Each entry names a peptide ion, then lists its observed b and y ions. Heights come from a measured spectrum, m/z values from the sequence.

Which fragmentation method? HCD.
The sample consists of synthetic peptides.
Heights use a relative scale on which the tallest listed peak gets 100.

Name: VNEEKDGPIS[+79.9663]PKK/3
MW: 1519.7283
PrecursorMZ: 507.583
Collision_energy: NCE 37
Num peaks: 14
147.113 77 y1
214.119 61 b2
275.208 33 y2
343.161 8 b3
372.261 100 y3
539.259 28 y4
589.794 11 y10++
711.337 11 y12++
715.326 10 b6
749.396 12 y6
772.347 10 b7
806.417 53 y7
921.444 30 y8
1178.582 11 y10

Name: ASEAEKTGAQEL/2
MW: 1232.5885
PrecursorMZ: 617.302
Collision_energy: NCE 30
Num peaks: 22
132.102 67 y1
159.076 77 b2
261.145 32 y2
288.119 51 b3
359.156 33 b4
389.203 12 y3
423.204 5 b9++
488.199 23 b5
517.262 5 y5
538.267 5 y10++
551.754 25 b11++
616.294 21 b6
618.309 14 y6
717.341 18 b7
746.404 56 y7
774.363 11 b8
845.400 46 b9
875.447 74 y8
946.484 100 y9
973.458 60 b10
1075.527 30 y10
1102.501 18 b11

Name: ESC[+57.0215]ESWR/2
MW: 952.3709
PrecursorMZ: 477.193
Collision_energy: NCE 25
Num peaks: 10
175.119 21 y1
217.082 5 b2
361.198 31 y2
369.155 51 y5++
377.113 5 b3
412.671 10 y6++
448.230 100 y3
577.273 70 y4
737.304 34 y5
824.336 7 y6

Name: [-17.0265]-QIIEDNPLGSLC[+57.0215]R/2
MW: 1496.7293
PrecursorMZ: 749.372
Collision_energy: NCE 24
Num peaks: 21
175.119 21 y1
335.150 22 y2
338.207 37 b3
401.716 6 y7++
448.234 19 y3
458.737 6 y8++
467.250 16 b4
535.266 23 y4
580.772 12 y10++
582.277 10 b5
592.287 75 y5
637.314 19 y11++
696.320 28 b6
705.371 10 y6
793.373 10 b7
802.424 100 y7
906.457 4 b8
916.467 19 y8
963.478 3 b9
1031.494 21 y9
1160.536 11 y10

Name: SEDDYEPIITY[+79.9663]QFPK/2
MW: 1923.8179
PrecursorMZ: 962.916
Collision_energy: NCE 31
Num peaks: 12
217.082 17 b2
244.166 9 y2
332.109 11 b3
447.136 16 b4
593.799 11 y9++
610.199 7 b5
739.242 4 b6
762.322 3 y5
863.370 32 y6
976.454 25 y7
1186.591 100 y9
1315.633 9 y10

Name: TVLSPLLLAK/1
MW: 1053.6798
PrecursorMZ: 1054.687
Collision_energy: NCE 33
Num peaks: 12
201.123 46 b2
218.150 14 y2
314.207 15 b3
331.234 38 y3
401.239 36 b4
444.318 50 y4
498.292 17 b5
611.376 39 b6
654.455 100 y6
724.460 23 b7
741.487 25 y7
854.571 24 y8

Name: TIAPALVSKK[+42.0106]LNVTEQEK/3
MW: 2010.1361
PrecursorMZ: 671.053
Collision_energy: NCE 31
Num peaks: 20
147.113 14 y1
215.139 78 b2
276.155 5 y2
286.176 23 b3
404.214 5 y3
533.257 9 y4
629.854 10 y10++
634.304 28 y5
673.370 29 y11++
722.904 38 y12++
733.373 14 y6
779.446 53 y13++
814.965 51 y14++
847.416 29 y7
863.491 97 y15++
899.009 100 y16++
960.500 27 y8
1130.605 26 y9
1258.700 10 y10
1345.732 24 y11

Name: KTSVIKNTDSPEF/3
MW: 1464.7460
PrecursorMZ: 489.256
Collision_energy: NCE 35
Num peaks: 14
166.086 100 y1
230.150 5 b2
317.182 1 b3
392.182 3 y3
416.250 7 b4
436.764 3 b8++
494.277 5 b9++
529.334 8 b5
537.793 8 b10++
586.320 3 b11++
650.841 3 b12++
657.429 1 b6
987.547 1 b9
1074.579 3 b10

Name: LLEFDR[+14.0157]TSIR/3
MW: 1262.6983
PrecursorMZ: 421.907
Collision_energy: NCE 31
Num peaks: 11
175.119 12 y1
227.175 5 b2
288.203 1 y2
323.703 18 y5++
375.235 2 y3
381.217 2 y6++
454.751 24 y7++
476.283 6 y4
519.272 100 y8++
575.814 74 y9++
976.510 1 b8

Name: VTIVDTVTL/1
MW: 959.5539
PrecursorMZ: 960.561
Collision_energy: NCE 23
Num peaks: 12
201.123 4 b2
233.150 6 y2
314.207 13 b3
413.276 28 b4
433.266 4 y4
528.303 34 b5
548.293 8 y5
629.350 87 b6
647.361 13 y6
728.419 100 b7
760.445 4 y7
829.467 40 b8

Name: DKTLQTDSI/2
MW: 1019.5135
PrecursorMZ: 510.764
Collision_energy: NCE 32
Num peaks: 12
132.102 66 y1
219.134 100 y2
244.129 26 b2
334.161 4 y3
344.187 5 b6++
345.177 20 b3
435.209 3 y4
458.261 20 b4
586.320 22 b5
687.367 17 b6
802.394 26 b7
889.426 12 b8